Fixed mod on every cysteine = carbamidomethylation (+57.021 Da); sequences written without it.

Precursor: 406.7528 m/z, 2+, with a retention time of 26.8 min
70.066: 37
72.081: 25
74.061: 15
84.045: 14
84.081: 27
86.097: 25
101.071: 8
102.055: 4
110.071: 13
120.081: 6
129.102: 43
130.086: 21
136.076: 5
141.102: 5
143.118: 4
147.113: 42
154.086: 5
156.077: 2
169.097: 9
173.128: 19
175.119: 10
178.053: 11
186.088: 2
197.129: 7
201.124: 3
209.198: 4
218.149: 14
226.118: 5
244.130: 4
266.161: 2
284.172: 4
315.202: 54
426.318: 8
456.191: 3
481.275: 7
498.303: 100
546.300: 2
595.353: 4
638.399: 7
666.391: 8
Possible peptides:
1. RLLDPAK	90%
Modifications: none; Formula: C36H65N11O10; Precursor error: -0.7 ppm; Protein match: Cytochrome P450 (RAM_32000, A0A9R0P212); Protein positions: 135-141; Organism: Amycolatopsis mediterranei; Measured neutral mass: 811.491 Da; Residues whose order the peaks leave open: R1-D4
What each peak is:
ion	m/z
imm. P	70.066
imm. K-NH3	84.081
imm. L/I	86.097
y1-H2O	129.102
y1-NH3	130.086
internal PA-CO	141.102
y1	147.113
internal PA	169.097
y2-NH3	201.124
y2	218.149
y3	315.202
b4-NH3	481.275
b4	498.303
b5	595.353
a6	638.399
b6	666.391

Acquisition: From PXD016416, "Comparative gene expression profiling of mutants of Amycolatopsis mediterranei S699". Sample organism: Amycolatopsis mediterranei S699. The enzyme used for digestion was trypsin. Source instrument: Q Exactive.